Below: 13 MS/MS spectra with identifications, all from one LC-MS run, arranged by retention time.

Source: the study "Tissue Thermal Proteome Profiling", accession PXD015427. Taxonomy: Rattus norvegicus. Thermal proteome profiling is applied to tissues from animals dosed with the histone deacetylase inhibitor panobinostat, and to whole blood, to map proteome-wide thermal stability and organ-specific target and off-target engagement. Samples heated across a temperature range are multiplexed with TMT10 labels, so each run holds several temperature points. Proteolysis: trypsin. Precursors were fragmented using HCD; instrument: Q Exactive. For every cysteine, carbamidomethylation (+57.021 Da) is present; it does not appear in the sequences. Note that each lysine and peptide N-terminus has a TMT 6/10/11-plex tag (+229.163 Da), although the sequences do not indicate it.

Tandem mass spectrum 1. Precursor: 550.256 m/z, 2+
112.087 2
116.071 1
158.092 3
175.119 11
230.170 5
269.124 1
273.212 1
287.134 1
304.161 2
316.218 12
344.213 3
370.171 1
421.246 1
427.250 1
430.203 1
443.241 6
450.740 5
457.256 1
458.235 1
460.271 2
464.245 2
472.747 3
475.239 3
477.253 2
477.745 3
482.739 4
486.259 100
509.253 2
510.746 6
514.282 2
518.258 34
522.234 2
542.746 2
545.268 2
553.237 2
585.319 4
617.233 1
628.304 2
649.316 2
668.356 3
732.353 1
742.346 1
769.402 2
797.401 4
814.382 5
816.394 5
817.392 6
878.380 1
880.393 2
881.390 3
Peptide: NM[Oxidation]SAM[Oxidation]ER - 0.90
Modifications: oxidation on M2 and oxidation on M5 | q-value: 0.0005 | From protein: Actin-related protein 2/3 complex subunit 1A (Arpc1a, Q99PD4) | Order not shown by the fragments: M2-S3
Annotated peaks:
112.087 2 imm. R-NH3
116.071 1 none
158.092 3 y1-NH3
175.119 11 y1
230.170 5 whole tag
269.124 1 none
273.212 1 none
287.134 1 y2-NH3
304.161 2 y2
316.218 12 a1
344.213 3 b1
370.171 1 none
421.246 1 none
427.250 1 b2-CH4SO
430.203 1 none
443.241 6 none
450.740 5 none
457.256 1 none
458.235 1 y4-CH4SO
460.271 2 none
464.245 2 none
472.747 3 none
475.239 3 none
477.253 2 none
477.745 3 none
482.739 4 none
486.259 100 none
509.253 2 none
510.746 6 none
514.282 2 b3-CH4SO
518.258 34 precursor-CH4SO++
522.234 2 y4
542.746 2 none
545.268 2 y5-CH4SO
553.237 2 none
585.319 4 b4-CH4SO
617.233 1 none
628.304 2 none
649.316 2 b4
668.356 3 none
732.353 1 b5-CH4SO
742.346 1 none
769.402 2 none
797.401 4 none
814.382 5 none
816.394 5 none
817.392 6 none
878.380 1 none
880.393 2 none
881.390 3 none

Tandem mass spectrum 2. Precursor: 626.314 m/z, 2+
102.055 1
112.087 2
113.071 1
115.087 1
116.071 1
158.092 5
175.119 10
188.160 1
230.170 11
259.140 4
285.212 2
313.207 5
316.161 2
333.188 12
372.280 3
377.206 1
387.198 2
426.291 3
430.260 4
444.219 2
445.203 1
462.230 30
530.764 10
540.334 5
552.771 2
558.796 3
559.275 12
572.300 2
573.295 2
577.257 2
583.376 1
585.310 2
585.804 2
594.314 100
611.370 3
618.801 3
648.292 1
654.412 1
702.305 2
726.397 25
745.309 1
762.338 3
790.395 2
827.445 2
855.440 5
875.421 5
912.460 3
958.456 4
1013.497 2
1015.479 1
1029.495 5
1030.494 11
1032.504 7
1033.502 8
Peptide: M[Oxidation]LNADEGTR - 0.99
Modifications: oxidation on M1 | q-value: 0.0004 | Order not shown by the fragments: G7-T8
Annotated peaks:
102.055 1 imm. E
112.087 2 imm. R-NH3
113.071 1 none
115.087 1 none
116.071 1 none
158.092 5 y1-NH3
175.119 10 y1
188.160 1 none
230.170 11 whole tag
259.140 4 y2-NH3
285.212 2 none
313.207 5 none
316.161 2 y3-NH3
333.188 12 y3
372.280 3 none
377.206 1 b1
387.198 2 none
426.291 3 b2-CH4SO
430.260 4 none
444.219 2 y4-H2O
445.203 1 y4-NH3
462.230 30 y4
530.764 10 none
540.334 5 b3-CH4SO
552.771 2 none
558.796 3 none
559.275 12 none
572.300 2 none
573.295 2 none
577.257 2 y5
583.376 1 none
585.310 2 none
585.804 2 none
594.314 100 precursor-CH4SO++
611.370 3 b4-CH4SO
618.801 3 none
648.292 1 y6
654.412 1 none
702.305 2 none
726.397 25 b5-CH4SO
745.309 1 y7-NH3
762.338 3 y7
790.395 2 b5
827.445 2 none
855.440 5 b6-CH4SO
875.421 5 y8
912.460 3 b7-CH4SO
958.456 4 b7-H2O
1013.497 2 none
1015.479 1 none
1029.495 5 none
1030.494 11 none
1032.504 7 none
1033.502 8 none

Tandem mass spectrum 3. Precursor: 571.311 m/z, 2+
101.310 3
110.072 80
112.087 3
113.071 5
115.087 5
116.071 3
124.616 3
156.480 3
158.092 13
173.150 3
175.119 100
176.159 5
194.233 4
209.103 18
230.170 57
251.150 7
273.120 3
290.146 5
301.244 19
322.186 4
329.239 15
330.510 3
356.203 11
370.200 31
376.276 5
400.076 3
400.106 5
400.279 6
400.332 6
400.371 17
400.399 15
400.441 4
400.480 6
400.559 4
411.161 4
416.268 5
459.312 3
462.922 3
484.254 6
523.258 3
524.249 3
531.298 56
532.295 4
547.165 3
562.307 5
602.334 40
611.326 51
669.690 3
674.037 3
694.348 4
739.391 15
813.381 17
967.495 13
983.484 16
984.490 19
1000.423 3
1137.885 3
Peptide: VSDAHLDR - 0.99
Modifications: only the fixed ones | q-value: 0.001 | Order not shown by the fragments: none
Annotated peaks:
101.310 3 none
110.072 80 imm. H
112.087 3 imm. R-NH3
113.071 5 none
115.087 5 none
116.071 3 none
124.616 3 none
156.480 3 none
158.092 13 y1-NH3
173.150 3 none
175.119 100 y1
176.159 5 none
194.233 4 none
209.103 18 internal-AH
230.170 57 whole tag
251.150 7 internal-HL
273.120 3 y2-NH3
290.146 5 y2
301.244 19 a1
322.186 4 internal-AHL
329.239 15 b1
330.510 3 none
356.203 11 none
370.200 31 b5++
376.276 5 none
400.076 3 none
400.106 5 none
400.279 6 none
400.332 6 none
400.371 17 none
400.399 15 none
400.441 4 none
400.480 6 none
400.559 4 none
411.161 4 internal-SDAH
416.268 5 b2
459.312 3 none
462.922 3 none
484.254 6 b7++
523.258 3 y4-NH3
524.249 3 none
531.298 56 b3
532.295 4 none
547.165 3 none
562.307 5 precursor-H2O++
602.334 40 b4
611.326 51 y5
669.690 3 none
674.037 3 none
694.348 4 none
739.391 15 b5
813.381 17 y7
967.495 13 b7
983.484 16 none
984.490 19 none
1000.423 3 none
1137.885 3 none

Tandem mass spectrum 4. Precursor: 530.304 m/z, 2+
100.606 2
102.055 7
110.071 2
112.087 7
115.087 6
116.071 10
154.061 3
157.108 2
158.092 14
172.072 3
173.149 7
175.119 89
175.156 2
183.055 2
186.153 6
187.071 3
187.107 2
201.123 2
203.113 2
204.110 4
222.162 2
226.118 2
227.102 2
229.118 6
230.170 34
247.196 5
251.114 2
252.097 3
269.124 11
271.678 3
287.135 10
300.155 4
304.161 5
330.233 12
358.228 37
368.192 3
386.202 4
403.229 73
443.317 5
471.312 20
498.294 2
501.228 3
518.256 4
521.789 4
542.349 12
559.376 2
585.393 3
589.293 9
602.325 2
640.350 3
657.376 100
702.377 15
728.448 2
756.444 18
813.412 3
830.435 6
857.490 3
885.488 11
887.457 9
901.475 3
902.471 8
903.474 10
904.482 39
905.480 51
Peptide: QIADVER - 0.99
Modifications: only the fixed ones | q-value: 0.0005 | From protein: Protein diaphanous homolog 1 (Diaph1, F1M775) | Order not shown by the fragments: none
Annotated peaks:
100.606 2 none
102.055 7 imm. E
110.071 2 none
112.087 7 imm. R-NH3
115.087 6 none
116.071 10 none
154.061 3 none
157.108 2 y1-H2O
158.092 14 y1-NH3
172.072 3 none
173.149 7 none
175.119 89 y1
175.156 2 none
183.055 2 none
186.153 6 none
187.071 3 internal-AD
187.107 2 none
201.123 2 internal-VE-CO
203.113 2 none
204.110 4 none
222.162 2 none
226.118 2 none
227.102 2 none
229.118 6 internal-VE
230.170 34 whole tag
247.196 5 none
251.114 2 none
252.097 3 none
269.124 11 none
271.678 3 none
287.135 10 y2-NH3
300.155 4 internal-IAD
304.161 5 y2
330.233 12 a1
358.228 37 b1
368.192 3 none
386.202 4 y3-NH3
403.229 73 y3
443.317 5 a2
471.312 20 b2
498.294 2 none
501.228 3 y4-NH3
518.256 4 y4
521.789 4 precursor-NH3++
542.349 12 b3
559.376 2 none
585.393 3 none
589.293 9 y5
602.325 2 none
640.350 3 b4-NH3
657.376 100 b4
702.377 15 y6
728.448 2 a5
756.444 18 b5
813.412 3 none
830.435 6 none
857.490 3 a6
885.488 11 b6
887.457 9 none
901.475 3 none
902.471 8 none
903.474 10 none
904.482 39 none
905.480 51 none

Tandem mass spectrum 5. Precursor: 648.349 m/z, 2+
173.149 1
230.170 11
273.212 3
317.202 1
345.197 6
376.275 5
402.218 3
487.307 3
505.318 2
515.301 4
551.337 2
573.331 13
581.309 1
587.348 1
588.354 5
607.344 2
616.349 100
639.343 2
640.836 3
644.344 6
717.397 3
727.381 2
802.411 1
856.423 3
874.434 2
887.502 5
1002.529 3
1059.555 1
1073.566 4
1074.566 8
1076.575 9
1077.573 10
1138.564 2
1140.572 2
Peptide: DGLEM[Oxidation]EK - 0.90
Modifications: oxidation on M5 | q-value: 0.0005 | Order not shown by the fragments: none
Annotated peaks:
173.149 1 none
230.170 11 whole tag
273.212 3 none
317.202 1 a1
345.197 6 b1
376.275 5 y1
402.218 3 b2
487.307 3 a3
505.318 2 y2
515.301 4 b3
551.337 2 none
573.331 13 none
581.309 1 none
587.348 1 none
588.354 5 y3-CH4SO
607.344 2 none
616.349 100 a4
639.343 2 precursor-H2O++
640.836 3 none
644.344 6 b4
717.397 3 y4-CH4SO
727.381 2 b5-CH4SO
802.411 1 none
856.423 3 b6-CH4SO
874.434 2 none
887.502 5 y6-CH4SO
1002.529 3 none
1059.555 1 none
1073.566 4 none
1074.566 8 none
1076.575 9 none
1077.573 10 none
1138.564 2 none
1140.572 2 none

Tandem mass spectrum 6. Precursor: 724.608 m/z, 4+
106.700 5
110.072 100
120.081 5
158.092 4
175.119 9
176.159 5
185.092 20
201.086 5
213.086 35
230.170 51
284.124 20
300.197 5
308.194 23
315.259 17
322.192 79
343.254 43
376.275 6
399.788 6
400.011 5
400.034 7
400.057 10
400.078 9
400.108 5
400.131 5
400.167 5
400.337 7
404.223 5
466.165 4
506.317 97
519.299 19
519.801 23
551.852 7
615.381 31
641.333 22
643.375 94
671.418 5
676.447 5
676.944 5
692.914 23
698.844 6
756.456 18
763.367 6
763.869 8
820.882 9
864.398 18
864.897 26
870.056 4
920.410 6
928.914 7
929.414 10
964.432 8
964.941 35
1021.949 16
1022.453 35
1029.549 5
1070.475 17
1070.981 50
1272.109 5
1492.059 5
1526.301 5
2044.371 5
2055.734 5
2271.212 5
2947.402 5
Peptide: IYHLPDAESDEDEDFKEQTR - 0.99
Modifications: only the fixed ones | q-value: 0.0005 | Order not shown by the fragments: E13-D14, F15-E17, Q18-T19
Annotated peaks:
106.700 5 none
110.072 100 imm. H
120.081 5 imm. F
158.092 4 y1-NH3
175.119 9 y1
176.159 5 none
185.092 20 internal-PD-CO
201.086 5 internal-AE
213.086 35 internal-PD
230.170 51 whole tag
284.124 20 internal-PDA
300.197 5 none
308.194 23 none
315.259 17 a1
322.192 79 b3++
343.254 43 b1
376.275 6 none
399.788 6 none
400.011 5 none
400.034 7 none
400.057 10 none
400.078 9 none
400.108 5 none
400.131 5 none
400.167 5 none
400.337 7 none
404.223 5 y3
466.165 4 none
506.317 97 b2
519.299 19 y6++
519.801 23 y6++ isotope
551.852 7 none
615.381 31 a3
641.333 22 y8++
643.375 94 b3
671.418 5 none
676.447 5 none
676.944 5 none
692.914 23 none
698.844 6 y9++
756.456 18 b4
763.367 6 y10++
763.869 8 y10++ isotope
820.882 9 y11++
864.398 18 y12++
864.897 26 y12++ isotope
870.056 4 none
920.410 6 y13-NH3++
928.914 7 y13++
929.414 10 y13++ isotope
964.432 8 y14++
964.941 35 none
1021.949 16 y15++
1022.453 35 y15++ isotope
1029.549 5 none
1070.475 17 y16++
1070.981 50 none
1272.109 5 none
1492.059 5 none
1526.301 5 none
2044.371 5 none
2055.734 5 none
2271.212 5 none
2947.402 5 none

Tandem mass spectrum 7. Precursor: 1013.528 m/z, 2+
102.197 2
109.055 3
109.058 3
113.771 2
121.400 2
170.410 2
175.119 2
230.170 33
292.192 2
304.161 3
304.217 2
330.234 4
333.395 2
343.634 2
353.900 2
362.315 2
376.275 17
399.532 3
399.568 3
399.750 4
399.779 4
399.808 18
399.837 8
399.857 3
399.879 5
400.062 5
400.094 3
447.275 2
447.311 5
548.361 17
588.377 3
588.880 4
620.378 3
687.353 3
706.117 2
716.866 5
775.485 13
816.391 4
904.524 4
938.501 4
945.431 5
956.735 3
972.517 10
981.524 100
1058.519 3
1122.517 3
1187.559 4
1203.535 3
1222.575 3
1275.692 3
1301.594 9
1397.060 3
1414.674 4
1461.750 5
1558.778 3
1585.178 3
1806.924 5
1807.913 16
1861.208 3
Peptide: GSTM[Oxidation]EEELENITAK - 0.90
Modifications: oxidation on M4 | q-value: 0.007 | From protein: Cytosolic phospholipase A2 (Pla2g4a, P50393) | Order not shown by the fragments: G1-E5, E6-L8, N10-I11
Annotated peaks:
102.197 2 none
109.055 3 none
109.058 3 none
113.771 2 none
121.400 2 none
170.410 2 none
175.119 2 none
230.170 33 whole tag
292.192 2 none
304.161 3 none
304.217 2 none
330.234 4 none
333.395 2 none
343.634 2 none
353.900 2 none
362.315 2 none
376.275 17 y1
399.532 3 none
399.568 3 none
399.750 4 none
399.779 4 none
399.808 18 none
399.837 8 none
399.857 3 none
399.879 5 none
400.062 5 none
400.094 3 none
447.275 2 a3
447.311 5 y2
548.361 17 y3
588.377 3 none
588.880 4 none
620.378 3 none
687.353 3 b5-CH4SO
706.117 2 none
716.866 5 none
775.485 13 y5
816.391 4 b6-CH4SO
904.524 4 y6
938.501 4 none
945.431 5 b7-CH4SO
956.735 3 none
972.517 10 none
981.524 100 precursor-CH4SO++
1058.519 3 b8-CH4SO
1122.517 3 b8
1187.559 4 b9-CH4SO
1203.535 3 none
1222.575 3 none
1275.692 3 y9
1301.594 9 b10-CH4SO
1397.060 3 none
1414.674 4 none
1461.750 5 none
1558.778 3 none
1585.178 3 none
1806.924 5 none
1807.913 16 none
1861.208 3 none

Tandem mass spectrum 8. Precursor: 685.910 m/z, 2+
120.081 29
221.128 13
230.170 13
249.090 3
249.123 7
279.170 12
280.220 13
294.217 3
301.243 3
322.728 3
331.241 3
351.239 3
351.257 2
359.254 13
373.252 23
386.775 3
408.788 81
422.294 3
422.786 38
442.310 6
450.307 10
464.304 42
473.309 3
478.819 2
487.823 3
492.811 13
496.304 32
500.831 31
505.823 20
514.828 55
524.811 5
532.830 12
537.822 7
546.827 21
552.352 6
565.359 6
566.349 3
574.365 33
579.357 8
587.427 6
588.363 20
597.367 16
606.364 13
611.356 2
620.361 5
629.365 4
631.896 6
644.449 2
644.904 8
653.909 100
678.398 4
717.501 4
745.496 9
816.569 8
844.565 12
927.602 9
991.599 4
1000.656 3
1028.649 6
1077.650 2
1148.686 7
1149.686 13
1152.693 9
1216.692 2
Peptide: KGTVM[Oxidation]TFL - 0.99
Modifications: oxidation on M5 | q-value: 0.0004 | From protein: D-dopachrome decarboxylase (Ddt, P80254) | Order not shown by the fragments: none
Annotated peaks:
120.081 29 imm. F
221.128 13 none
230.170 13 whole tag
249.090 3 none
249.123 7 none
279.170 12 y2
280.220 13 none
294.217 3 none
301.243 3 none
322.728 3 none
331.241 3 none
351.239 3 none
351.257 2 none
359.254 13 none
373.252 23 none
386.775 3 none
408.788 81 none
422.294 3 none
422.786 38 b4++
442.310 6 none
450.307 10 none
464.304 42 none
473.309 3 none
478.819 2 none
487.823 3 none
492.811 13 none
496.304 32 b5++
500.831 31 none
505.823 20 none
514.828 55 none
524.811 5 none
532.830 12 none
537.822 7 b6-H2O++
546.827 21 b6++
552.352 6 none
565.359 6 none
566.349 3 none
574.365 33 none
579.357 8 none
587.427 6 b1
588.363 20 none
597.367 16 none
606.364 13 none
611.356 2 b7-H2O++
620.361 5 b7++
629.365 4 none
631.896 6 none
644.449 2 b2
644.904 8 none
653.909 100 precursor-CH4SO++
678.398 4 none
717.501 4 a3
745.496 9 b3
816.569 8 a4
844.565 12 b4
927.602 9 b5-CH4SO
991.599 4 b5
1000.656 3 none
1028.649 6 b6-CH4SO
1077.650 2 none
1148.686 7 none
1149.686 13 none
1152.693 9 none
1216.692 2 none

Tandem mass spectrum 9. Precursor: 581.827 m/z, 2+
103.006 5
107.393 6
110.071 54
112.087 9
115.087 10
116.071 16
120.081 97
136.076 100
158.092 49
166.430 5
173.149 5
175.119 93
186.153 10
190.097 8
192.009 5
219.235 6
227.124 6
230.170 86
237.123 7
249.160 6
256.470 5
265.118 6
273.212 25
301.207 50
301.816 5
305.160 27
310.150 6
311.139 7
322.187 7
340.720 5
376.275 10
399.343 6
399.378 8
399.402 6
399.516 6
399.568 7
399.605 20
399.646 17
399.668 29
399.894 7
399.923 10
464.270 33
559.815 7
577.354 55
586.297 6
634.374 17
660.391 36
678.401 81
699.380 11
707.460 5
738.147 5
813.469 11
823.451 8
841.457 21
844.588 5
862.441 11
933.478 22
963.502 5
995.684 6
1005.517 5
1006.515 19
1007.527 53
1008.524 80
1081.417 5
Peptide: AYLTYFR - 0.99
Modifications: only the fixed ones | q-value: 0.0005 | From protein: Protein-L-isoaspartate O-methyltransferase domain-containing protein 1 (Pcmtd1, A0A8I5YBY9) | Order not shown by the fragments: none
Annotated peaks:
103.006 5 none
107.393 6 none
110.071 54 none
112.087 9 imm. R-NH3
115.087 10 none
116.071 16 none
120.081 97 imm. F
136.076 100 imm. Y
158.092 49 y1-NH3
166.430 5 none
173.149 5 none
175.119 93 y1
186.153 10 none
190.097 8 none
192.009 5 none
219.235 6 none
227.124 6 none
230.170 86 whole tag
237.123 7 internal-TY-CO
249.160 6 none
256.470 5 none
265.118 6 internal-TY
273.212 25 a1
301.207 50 b1
301.816 5 none
305.160 27 y2-NH3
310.150 6 none
311.139 7 internal-YF
322.187 7 y2
340.720 5 none
376.275 10 none
399.343 6 none
399.378 8 none
399.402 6 none
399.516 6 none
399.568 7 none
399.605 20 none
399.646 17 none
399.668 29 none
399.894 7 none
399.923 10 none
464.270 33 b2
559.815 7 none
577.354 55 b3
586.297 6 y4
634.374 17 none
660.391 36 b4-H2O
678.401 81 b4
699.380 11 y5
707.460 5 none
738.147 5 none
813.469 11 a5
823.451 8 b5-H2O
841.457 21 b5
844.588 5 none
862.441 11 y6
933.478 22 none
963.502 5 none
995.684 6 none
1005.517 5 none
1006.515 19 none
1007.527 53 none
1008.524 80 none
1081.417 5 none

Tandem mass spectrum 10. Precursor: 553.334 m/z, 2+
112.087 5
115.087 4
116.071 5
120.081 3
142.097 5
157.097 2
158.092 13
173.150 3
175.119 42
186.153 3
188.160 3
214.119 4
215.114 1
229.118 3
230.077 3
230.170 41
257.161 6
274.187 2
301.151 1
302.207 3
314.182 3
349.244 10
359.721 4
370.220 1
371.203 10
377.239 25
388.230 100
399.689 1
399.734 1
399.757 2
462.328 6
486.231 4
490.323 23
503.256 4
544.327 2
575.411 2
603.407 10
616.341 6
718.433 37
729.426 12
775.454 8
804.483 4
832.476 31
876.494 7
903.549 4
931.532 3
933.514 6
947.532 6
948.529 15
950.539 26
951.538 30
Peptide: FLLDGGVR - 0.99
Modifications: only the fixed ones | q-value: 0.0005 | From protein: Myosin light chain kinase, smooth muscle (Mylk, D3ZFU9) | Order not shown by the fragments: none
Annotated peaks:
112.087 5 imm. R-NH3
115.087 4 none
116.071 5 none
120.081 3 imm. F
142.097 5 none
157.097 2 internal-GV
158.092 13 y1-NH3
173.150 3 none
175.119 42 y1
186.153 3 none
188.160 3 none
214.119 4 internal-GGV
215.114 1 none
229.118 3 internal-LD
230.077 3 internal-DGG
230.170 41 whole tag
257.161 6 y2-NH3
274.187 2 y2
301.151 1 none
302.207 3 none
314.182 3 y3-NH3
349.244 10 a1
359.721 4 none
370.220 1 y4-H2O
371.203 10 y4-NH3
377.239 25 b1
388.230 100 y4
399.689 1 none
399.734 1 none
399.757 2 none
462.328 6 a2
486.231 4 y5-NH3
490.323 23 b2
503.256 4 y5
544.327 2 precursor-H2O++
575.411 2 a3
603.407 10 b3
616.341 6 y6
718.433 37 b4
729.426 12 y7
775.454 8 b5
804.483 4 a6
832.476 31 b6
876.494 7 none
903.549 4 none
931.532 3 none
933.514 6 none
947.532 6 none
948.529 15 none
950.539 26 none
951.538 30 none

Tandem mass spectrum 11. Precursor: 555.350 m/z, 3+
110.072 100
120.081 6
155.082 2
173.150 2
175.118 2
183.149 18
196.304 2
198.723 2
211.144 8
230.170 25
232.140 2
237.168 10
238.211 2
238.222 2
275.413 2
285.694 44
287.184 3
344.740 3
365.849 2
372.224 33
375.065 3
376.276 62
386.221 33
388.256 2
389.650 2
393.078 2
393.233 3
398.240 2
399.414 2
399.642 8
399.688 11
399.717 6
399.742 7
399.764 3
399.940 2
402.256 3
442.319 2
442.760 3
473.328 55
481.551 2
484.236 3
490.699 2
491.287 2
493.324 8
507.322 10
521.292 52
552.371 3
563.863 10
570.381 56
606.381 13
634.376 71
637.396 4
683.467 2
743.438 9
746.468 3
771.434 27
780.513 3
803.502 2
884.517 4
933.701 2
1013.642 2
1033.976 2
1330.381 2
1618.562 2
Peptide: YQIHIPLPPK - 0.99
Modifications: only the fixed ones | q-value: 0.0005 | From protein: 26S proteasome regulatory subunit 7 (Psmc2, Q63347) | Order not shown by the fragments: none
Annotated peaks:
110.072 100 imm. H
120.081 6 none
155.082 2 none
173.150 2 none
175.118 2 none
183.149 18 internal-IP-CO
196.304 2 none
198.723 2 none
211.144 8 internal-IP
230.170 25 whole tag
232.140 2 none
237.168 10 y2++
238.211 2 none
238.222 2 none
275.413 2 none
285.694 44 y3++
287.184 3 none
344.740 3 none
365.849 2 none
372.224 33 none
375.065 3 none
376.276 62 y1
386.221 33 b4++
388.256 2 none
389.650 2 none
393.078 2 none
393.233 3 b1
398.240 2 none
399.414 2 none
399.642 8 none
399.688 11 none
399.717 6 none
399.742 7 none
399.764 3 none
399.940 2 none
402.256 3 none
442.319 2 none
442.760 3 b5++
473.328 55 y2
481.551 2 none
484.236 3 none
490.699 2 none
491.287 2 b6++
493.324 8 none
507.322 10 y7-NH3++
521.292 52 b2
552.371 3 y3-H2O
563.863 10 y8-NH3++
570.381 56 y3
606.381 13 a3
634.376 71 b3
637.396 4 none
683.467 2 y4
743.438 9 a4
746.468 3 none
771.434 27 b4
780.513 3 y5
803.502 2 none
884.517 4 b5
933.701 2 none
1013.642 2 y7-NH3
1033.976 2 none
1330.381 2 none
1618.562 2 none

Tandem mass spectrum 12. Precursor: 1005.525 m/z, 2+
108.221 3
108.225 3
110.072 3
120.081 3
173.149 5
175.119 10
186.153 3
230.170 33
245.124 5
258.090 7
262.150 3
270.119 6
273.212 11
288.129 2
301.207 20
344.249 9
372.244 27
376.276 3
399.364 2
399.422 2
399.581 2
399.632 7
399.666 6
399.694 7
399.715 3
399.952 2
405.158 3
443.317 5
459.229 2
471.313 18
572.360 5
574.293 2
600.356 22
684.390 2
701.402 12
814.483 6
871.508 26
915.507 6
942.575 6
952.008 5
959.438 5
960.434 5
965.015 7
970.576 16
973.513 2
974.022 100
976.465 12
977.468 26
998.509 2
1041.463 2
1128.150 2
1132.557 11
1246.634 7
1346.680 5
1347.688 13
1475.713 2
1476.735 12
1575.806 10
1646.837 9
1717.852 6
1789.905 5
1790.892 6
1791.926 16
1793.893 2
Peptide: AAVETLGVPCFLGGM[Oxidation]SR - 0.99
Modifications: oxidation on M15 | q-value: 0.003 | From protein: 2-hydroxyacyl-CoA lyase 2 (Ilvbl, A6K931) | Order not shown by the fragments: P9-M15
Annotated peaks:
108.221 3 none
108.225 3 none
110.072 3 none
120.081 3 imm. F
173.149 5 none
175.119 10 y1
186.153 3 none
230.170 33 whole tag
245.124 5 y2-NH3
258.090 7 none
262.150 3 y2
270.119 6 none
273.212 11 a1
288.129 2 none
301.207 20 b1
344.249 9 a2
372.244 27 b2
376.276 3 none
399.364 2 none
399.422 2 none
399.581 2 none
399.632 7 none
399.666 6 none
399.694 7 none
399.715 3 none
399.952 2 none
405.158 3 internal-PCF
443.317 5 a3
459.229 2 y5-CH4SO
471.313 18 b3
572.360 5 a4
574.293 2 none
600.356 22 b4
684.390 2 none
701.402 12 b5
814.483 6 b6
871.508 26 b7
915.507 6 none
942.575 6 a8
952.008 5 none
959.438 5 none
960.434 5 none
965.015 7 none
970.576 16 b8
973.513 2 none
974.022 100 none
976.465 12 y9-CH4SO
977.468 26 none
998.509 2 none
1041.463 2 none
1128.150 2 none
1132.557 11 y11-CH4SO
1246.634 7 none
1346.680 5 y13-CH4SO
1347.688 13 none
1475.713 2 none
1476.735 12 none
1575.806 10 none
1646.837 9 none
1717.852 6 none
1789.905 5 none
1790.892 6 none
1791.926 16 none
1793.893 2 none

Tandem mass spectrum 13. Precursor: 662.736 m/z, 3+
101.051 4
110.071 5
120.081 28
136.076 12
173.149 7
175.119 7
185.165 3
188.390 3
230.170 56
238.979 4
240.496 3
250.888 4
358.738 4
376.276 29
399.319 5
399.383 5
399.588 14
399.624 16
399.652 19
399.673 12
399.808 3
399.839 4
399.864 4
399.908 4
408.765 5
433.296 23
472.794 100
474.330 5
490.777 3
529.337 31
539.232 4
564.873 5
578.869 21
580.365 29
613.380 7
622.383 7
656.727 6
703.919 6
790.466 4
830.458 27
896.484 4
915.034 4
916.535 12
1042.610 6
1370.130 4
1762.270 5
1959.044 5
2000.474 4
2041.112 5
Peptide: EKLDLVSYFGK - 0.99
Modifications: only the fixed ones | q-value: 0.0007 | From protein: 2',3'-cyclic-nucleotide 3'-phosphodiesterase (Cnp, P13233) | Order not shown by the fragments: E1-K2, L3-D4
Annotated peaks:
101.051 4 none
110.071 5 none
120.081 28 imm. F
136.076 12 imm. Y
173.149 7 none
175.119 7 none
185.165 3 none
188.390 3 none
230.170 56 whole tag
238.979 4 none
240.496 3 none
250.888 4 none
358.738 4 b2++
376.276 29 y1
399.319 5 none
399.383 5 none
399.588 14 none
399.624 16 none
399.652 19 none
399.673 12 none
399.808 3 none
399.839 4 none
399.864 4 none
399.908 4 none
408.765 5 none
433.296 23 y2
472.794 100 b4++
474.330 5 none
490.777 3 none
529.337 31 b5++
539.232 4 none
564.873 5 none
578.869 21 b6++
580.365 29 y3
613.380 7 b7-H2O++
622.383 7 b7++
656.727 6 precursor-H2O+++
703.919 6 b8++
790.466 4 none
830.458 27 y5
896.484 4 none
915.034 4 none
916.535 12 none
1042.610 6 y7
1370.130 4 none
1762.270 5 none
1959.044 5 none
2000.474 4 none
2041.112 5 none